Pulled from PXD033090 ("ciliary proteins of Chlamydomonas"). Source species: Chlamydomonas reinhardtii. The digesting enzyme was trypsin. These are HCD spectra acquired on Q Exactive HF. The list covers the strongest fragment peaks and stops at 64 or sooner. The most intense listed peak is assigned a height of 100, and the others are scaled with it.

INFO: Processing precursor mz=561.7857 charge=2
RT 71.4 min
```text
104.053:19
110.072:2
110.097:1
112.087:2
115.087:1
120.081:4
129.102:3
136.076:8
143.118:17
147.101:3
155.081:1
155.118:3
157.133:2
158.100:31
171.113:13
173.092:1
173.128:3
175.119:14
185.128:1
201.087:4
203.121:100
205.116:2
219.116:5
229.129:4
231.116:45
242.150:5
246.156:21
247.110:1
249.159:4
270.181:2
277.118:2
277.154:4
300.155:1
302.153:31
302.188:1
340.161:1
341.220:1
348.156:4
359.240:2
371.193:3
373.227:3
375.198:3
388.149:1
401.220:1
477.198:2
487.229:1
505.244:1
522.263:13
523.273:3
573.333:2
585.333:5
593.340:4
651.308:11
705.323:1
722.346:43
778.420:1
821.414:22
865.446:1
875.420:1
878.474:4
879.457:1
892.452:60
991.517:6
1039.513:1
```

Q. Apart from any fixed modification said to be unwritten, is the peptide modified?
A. No modification to report.

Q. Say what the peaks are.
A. M immonium = 104.053, R-NH3 immonium = 112.087, F immonium = 120.081, internal-VA-CO = 143.118, internal-VA = 171.113, internal-AE-CO = 173.092, y1 = 175.119, internal-AE = 201.087, a2 = 203.121, y2-NH3 = 229.129, b2 = 231.116, internal-AVA = 242.150, y2 = 246.156, internal-VAV = 270.181, internal-EF = 277.118, internal-VAE = 300.155, b3 = 302.153, internal-VAVA = 341.220, internal-AEF = 348.156, internal-AVAE = 371.193, a4 = 373.227, y3 = 375.198, b4 = 401.220, internal-AEFE = 477.198, y4-NH3 = 505.244, y4 = 522.263, y5 = 651.308, y6-NH3 = 705.323, y6 = 722.346, y7 = 821.414, y8-NH3 = 875.420, y8 = 892.452, y9 = 991.517

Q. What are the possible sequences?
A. MVAVAEFEAR
Probability: 0.99

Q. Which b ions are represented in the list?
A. b2, b3 and b4.

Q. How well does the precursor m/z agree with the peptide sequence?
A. Calc. m/z 561.7842, error +2.6 ppm.

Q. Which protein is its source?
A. Cilia- and flagella-associated protein 53 (CFAP53, A8IRJ7), residues 35 to 44.

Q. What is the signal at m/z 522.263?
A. That peak, m/z 522.263, is y4: the last 4 residues (FEAR), charge 1+.